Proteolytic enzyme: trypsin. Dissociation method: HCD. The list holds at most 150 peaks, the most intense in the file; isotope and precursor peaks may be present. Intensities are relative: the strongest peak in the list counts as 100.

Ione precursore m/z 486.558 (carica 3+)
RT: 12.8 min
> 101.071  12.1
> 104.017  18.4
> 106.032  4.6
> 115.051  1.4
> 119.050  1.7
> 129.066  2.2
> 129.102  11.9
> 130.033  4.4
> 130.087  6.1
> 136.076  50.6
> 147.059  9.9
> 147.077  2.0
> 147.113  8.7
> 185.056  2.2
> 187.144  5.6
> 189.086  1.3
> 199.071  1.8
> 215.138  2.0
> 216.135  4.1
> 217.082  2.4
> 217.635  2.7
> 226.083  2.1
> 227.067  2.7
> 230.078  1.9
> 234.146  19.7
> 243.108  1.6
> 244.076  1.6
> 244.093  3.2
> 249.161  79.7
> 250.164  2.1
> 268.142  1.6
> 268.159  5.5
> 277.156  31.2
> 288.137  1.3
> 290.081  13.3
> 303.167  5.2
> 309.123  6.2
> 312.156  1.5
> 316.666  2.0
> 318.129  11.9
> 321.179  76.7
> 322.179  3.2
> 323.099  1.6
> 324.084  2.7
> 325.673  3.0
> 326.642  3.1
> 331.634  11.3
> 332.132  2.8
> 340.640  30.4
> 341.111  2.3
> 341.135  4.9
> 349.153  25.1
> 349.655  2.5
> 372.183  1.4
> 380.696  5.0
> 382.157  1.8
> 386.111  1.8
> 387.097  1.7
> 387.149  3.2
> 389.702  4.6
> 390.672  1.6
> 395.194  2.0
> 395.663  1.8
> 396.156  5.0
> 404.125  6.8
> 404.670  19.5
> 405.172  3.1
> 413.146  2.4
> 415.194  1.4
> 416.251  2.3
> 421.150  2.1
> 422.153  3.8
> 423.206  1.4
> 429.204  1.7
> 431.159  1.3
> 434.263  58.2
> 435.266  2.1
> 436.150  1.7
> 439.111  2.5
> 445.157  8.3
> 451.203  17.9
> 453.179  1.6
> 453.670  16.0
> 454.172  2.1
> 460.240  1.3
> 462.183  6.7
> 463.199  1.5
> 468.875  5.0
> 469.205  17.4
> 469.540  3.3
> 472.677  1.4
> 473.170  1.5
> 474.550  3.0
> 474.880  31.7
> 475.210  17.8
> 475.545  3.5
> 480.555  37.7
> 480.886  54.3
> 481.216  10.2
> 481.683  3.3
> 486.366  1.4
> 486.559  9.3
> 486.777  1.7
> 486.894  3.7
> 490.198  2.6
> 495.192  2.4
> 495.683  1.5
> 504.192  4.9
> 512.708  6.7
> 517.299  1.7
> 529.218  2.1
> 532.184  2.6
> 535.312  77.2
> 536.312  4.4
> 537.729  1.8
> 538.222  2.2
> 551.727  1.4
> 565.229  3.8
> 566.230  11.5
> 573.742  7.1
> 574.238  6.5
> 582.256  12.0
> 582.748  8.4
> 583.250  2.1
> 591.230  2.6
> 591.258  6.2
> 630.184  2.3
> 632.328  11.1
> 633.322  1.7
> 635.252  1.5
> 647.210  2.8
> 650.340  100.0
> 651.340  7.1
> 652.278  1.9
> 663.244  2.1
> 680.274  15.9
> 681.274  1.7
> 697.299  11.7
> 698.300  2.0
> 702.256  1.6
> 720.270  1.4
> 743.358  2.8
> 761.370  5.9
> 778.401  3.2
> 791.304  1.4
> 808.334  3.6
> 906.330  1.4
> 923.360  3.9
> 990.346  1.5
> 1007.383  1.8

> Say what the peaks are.
101.071 [immonium Q], 129.102 [y1-H2O], 130.087 [y1-NH3], 136.076 [immonium Y], 147.113 [y1], 187.144 [internal TI-CO], 189.086 [internal DT-CO], 199.071 [internal DT-H2O], 215.138 [internal TI], 216.135 [y2-H2O], 217.082 [internal DT], 217.635 [y4(2+)], 230.078 [internal DN], 234.146 [y2], 243.108 [internal NQ], 244.093 [internal QD], 249.161 [a2], 250.164 [a2 13C], 268.159 [y5(2+)], 277.156 [b2], 288.137 [internal IC(pam)], 290.081 [internal C(pam)D], 303.167 [y3-H2O], 316.666 [y6-H2O(2+)], 321.179 [y3], 322.179 [y3 13C], 325.673 [y6(2+)], 380.696 [y7-H2O(2+)], 389.702 [y7(2+)], 404.125 [internal C(pam)DN], 416.251 [y4-H2O], 423.206 [a3], 434.263 [y4], 435.266 [y4 13C], 451.203 [b3], 480.555 [precursor-H2O(3+)], 480.886 [precursor-NH3(3+)], 481.216 [precursor-NH3(3+) 13C], 486.559 [precursor(3+)], 486.894 [precursor(3+) 13C], 517.299 [y5-H2O], 532.184 [internal C(pam)DNQ], 535.312 [y5], 536.312 [y5 13C], 566.230 [b4], 582.256 [y10-H2O(2+)], 582.748 [y10-NH3(2+)], 583.250 [y10-NH3(2+) 13C], 591.258 [y10(2+)], 632.328 [y6-H2O], 650.340 [y6], 651.340 [y6 13C], 652.278 [a5], 663.244 [b5-NH3], 680.274 [b5], 681.274 [b5 13C], 761.370 [y7-NH3], 778.401 [y7], 791.304 [b6-NH3], 808.334 [b6], 906.330 [b7-NH3], 923.360 [b7], 1007.383 [b8-NH3]

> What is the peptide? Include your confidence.
YIC(pam)DNQDTISSK (probable)

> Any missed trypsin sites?
No missed cleavages.

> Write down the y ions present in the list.
y1, y2, y3, y4, y5, y6, y7 and y10.